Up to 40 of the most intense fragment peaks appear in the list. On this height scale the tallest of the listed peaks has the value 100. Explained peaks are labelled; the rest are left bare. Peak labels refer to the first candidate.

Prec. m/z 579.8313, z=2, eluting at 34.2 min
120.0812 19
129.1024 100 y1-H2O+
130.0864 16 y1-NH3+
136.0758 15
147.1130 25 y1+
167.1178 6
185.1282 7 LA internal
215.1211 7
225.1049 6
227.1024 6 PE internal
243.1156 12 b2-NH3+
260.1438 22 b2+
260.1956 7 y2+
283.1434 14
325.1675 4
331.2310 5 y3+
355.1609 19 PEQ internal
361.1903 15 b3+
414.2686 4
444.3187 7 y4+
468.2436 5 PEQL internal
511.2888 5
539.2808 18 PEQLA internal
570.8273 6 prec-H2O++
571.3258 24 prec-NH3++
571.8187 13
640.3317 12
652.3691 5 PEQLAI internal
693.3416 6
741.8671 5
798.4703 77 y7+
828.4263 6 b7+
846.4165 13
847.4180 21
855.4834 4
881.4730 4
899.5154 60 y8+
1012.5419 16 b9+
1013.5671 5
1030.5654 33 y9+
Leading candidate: KMTPEQLAIK, probability 99%
Modified residues: none
Error: +0.2 ppm
Matched intensity: 75%
Backbone bonds with an ion: 7 of 9
Protein: 26S proteasome non-ATPase regulatory subunit 14 (PSMD14, O00487)
Protein positions: 264-273
Organism: Homo sapiens
Order taken from the database: P4-Q6

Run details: The material is from Homo sapiens. Fragmentation by HCD.